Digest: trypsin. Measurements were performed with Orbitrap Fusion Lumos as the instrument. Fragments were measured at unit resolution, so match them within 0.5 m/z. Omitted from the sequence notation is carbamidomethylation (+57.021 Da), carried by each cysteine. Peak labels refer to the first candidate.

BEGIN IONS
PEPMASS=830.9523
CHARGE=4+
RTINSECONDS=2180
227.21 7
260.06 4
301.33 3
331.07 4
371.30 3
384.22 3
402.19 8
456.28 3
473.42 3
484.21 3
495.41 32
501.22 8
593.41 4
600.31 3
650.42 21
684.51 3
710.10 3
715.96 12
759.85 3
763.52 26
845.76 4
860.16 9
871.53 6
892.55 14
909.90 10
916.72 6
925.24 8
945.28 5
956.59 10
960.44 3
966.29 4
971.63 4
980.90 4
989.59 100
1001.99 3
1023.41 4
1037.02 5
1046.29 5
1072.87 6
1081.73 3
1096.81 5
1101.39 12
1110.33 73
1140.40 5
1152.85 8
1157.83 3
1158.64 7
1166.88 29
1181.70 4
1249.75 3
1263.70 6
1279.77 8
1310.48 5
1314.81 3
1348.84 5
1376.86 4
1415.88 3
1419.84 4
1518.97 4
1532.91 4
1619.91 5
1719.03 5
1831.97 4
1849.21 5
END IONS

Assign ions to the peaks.
260.06  b3
331.07  b4
384.22  b5-18
402.19  b5
495.41  y9^2
501.22  b6
593.41  y5
600.31  b7
650.42  y6
763.52  y7
892.55  y8
925.24  b18^2
956.59  b10
971.63  y9-18
989.59  y9
1101.39  b22-18^2
1110.33  b22^2
1157.83  b23-18^2
1166.88  b23^2
1181.70  b12
1279.77  b25^2
1849.21  b18

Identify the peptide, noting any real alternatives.
SGDAAVVTVRPQKPLSIEPSGEIPELGSFAIR
Confidence in the match: very high

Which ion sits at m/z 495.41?
The signal at m/z 495.41 corresponds to y9^2, namely the last 9 residues (PELGSFAIR), charge 2+.

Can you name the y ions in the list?
y5, y6, y7, y8 and y9.

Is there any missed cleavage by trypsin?
It has none.